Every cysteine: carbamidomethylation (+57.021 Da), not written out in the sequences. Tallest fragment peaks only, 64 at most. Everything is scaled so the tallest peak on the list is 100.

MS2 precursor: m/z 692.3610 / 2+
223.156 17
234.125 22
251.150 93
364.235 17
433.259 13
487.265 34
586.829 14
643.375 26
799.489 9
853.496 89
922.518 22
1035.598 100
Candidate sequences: {"LHLS(+79.97)PVGIPGSAR": "90%"}
Modifications: phosphorylation on S4
Elemental formula: C58H99N18O19P
Theoretical neutral mass: 1382.7072 Da
Bonds covered: 4 of 12
Species: Homo sapiens
Neutral mass: 1382.707 Da
Identified fragments: 223.156 a2; 251.150 b2; 364.235 b3; 433.259 b4-H3PO4; 487.265 y5; 586.829 y12-H3PO4++; 643.375 precursor-H3PO4++; 799.489 b8-H3PO4; 853.496 y9; 922.518 y10-H3PO4; 1035.598 y11-H3PO4

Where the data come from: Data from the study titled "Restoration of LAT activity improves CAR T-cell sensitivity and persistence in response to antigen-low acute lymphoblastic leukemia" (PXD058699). Sample source (organism): Homo sapiens. The digest was prepared with trypsin. Spectra were acquired on Q Exactive HF-X. Charge deconvolution was applied to those fragments whose charge was readable.